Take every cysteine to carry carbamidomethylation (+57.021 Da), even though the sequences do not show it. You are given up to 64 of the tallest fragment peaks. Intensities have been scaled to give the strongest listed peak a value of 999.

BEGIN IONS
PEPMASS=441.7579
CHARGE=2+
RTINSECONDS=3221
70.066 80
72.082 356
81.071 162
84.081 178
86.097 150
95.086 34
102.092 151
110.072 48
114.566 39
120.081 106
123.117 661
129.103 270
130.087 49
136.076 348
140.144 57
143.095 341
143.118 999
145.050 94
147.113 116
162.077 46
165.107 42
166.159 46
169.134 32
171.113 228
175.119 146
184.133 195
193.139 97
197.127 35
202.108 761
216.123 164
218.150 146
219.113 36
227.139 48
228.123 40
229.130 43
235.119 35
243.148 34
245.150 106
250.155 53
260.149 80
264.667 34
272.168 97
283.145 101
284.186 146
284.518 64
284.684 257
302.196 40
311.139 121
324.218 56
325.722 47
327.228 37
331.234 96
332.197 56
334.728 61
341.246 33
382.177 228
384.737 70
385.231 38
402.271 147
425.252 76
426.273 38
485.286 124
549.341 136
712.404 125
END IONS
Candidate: AVYFALAK
P(correct): 0.99
Close rivals: nothing close
Mods: none | Monoisotopic mass: 881.5011 Da | Share of listed intensity explained: 42% | Cleavages seen: 6 of 7 | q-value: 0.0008 | From protein: Small ribosomal subunit protein uS5 (Esi_0345_0012, D7FYI4) | Residues: 236-243 | Protein's organism: Ectocarpus siliculosus | Observed mass: 881.501 Da
Annotation: 72.082 = immonium V, 84.081 = immonium K-NH3, 86.097 = immonium L/I, 120.081 = immonium F, 129.103 = y(1)-H2O, 130.087 = y(1)-NH3, 136.076 = immonium Y, 143.118 = a(2), 147.113 = y(1), 171.113 = b(2), 218.150 = y(2), 331.234 = y(3), 332.197 = FAL internal, 382.177 = YFA internal, 402.271 = y(4), 549.341 = y(5), 712.404 = y(6)

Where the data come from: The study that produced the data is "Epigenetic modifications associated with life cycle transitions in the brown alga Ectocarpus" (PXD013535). Sample from Ectocarpus siliculosus. Sample conditions: strain: Ec32; material: histones from isolated nuclei; extract: acid-extracted histones, SDS-PAGE gel band, protease digest. The digesting enzyme was trypsin. The mass spectrometer used was Q Exactive HF-X, with HCD as the fragmentation method.